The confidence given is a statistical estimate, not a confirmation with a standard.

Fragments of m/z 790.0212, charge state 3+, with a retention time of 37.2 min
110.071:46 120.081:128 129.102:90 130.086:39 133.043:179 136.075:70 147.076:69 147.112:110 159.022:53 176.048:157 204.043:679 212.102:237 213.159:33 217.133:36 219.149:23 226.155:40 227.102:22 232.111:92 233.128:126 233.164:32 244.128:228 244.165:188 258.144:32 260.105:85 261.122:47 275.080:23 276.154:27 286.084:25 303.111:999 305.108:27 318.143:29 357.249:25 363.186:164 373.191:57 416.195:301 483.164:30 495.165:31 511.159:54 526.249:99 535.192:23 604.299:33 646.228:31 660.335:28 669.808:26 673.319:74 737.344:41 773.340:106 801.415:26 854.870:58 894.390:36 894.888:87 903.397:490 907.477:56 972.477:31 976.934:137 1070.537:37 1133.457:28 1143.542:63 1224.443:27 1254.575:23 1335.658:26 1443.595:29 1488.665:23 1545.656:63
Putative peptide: [Carbamyl]-C[Carbamidomethyl]VLFPYGGC[Carbamidomethyl]QGNGNKFYSEK
Assignment confidence: 99%
Bond coverage: 14 of 19 | Protein's organism: Homo sapiens | Order not shown by the fragments: G7-Q10, G11-N12, G13-N14
Identified fragments: [(120.081, "immonium F"), (129.102, "y1-H2O"), (130.086, "y1-NH3"), (133.043, "immonium C(cam)"), (136.075, "immonium Y"), (147.112, "y1"), (176.048, "a1"), (204.043, "b1"), (213.159, "internal VL"), (233.128, "internal PY-CO"), (258.144, "y2-H2O"), (261.122, "internal PY"), (275.080, "internal GGC[Carbamidomethyl]"), (276.154, "y2"), (303.111, "b2"), (318.143, "internal PYG"), (363.186, "y3"), (416.195, "b3"), (526.249, "y4"), (535.192, "internal PYGGC[Carbamidomethyl]"), (673.319, "y5"), (773.340, "y14^2"), (801.415, "y6"), (854.870, "y15^2"), (894.390, "y16-H2O^2"), (894.888, "y16-NH3^2"), (903.397, "y16^2"), (972.477, "y8"), (976.934, "y17^2"), (1143.542, "y10"), (1254.575, "y11-NH3")]

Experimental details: Sample source (organism): Homo sapiens. The sample: material: urine; clinical group: healthy; extract: protein fraction (ultrafiltration retentate, digested); fraction: fraction 3-5; method: LC-MS/MS, Q Exactive. The method of fragmentation was HCD.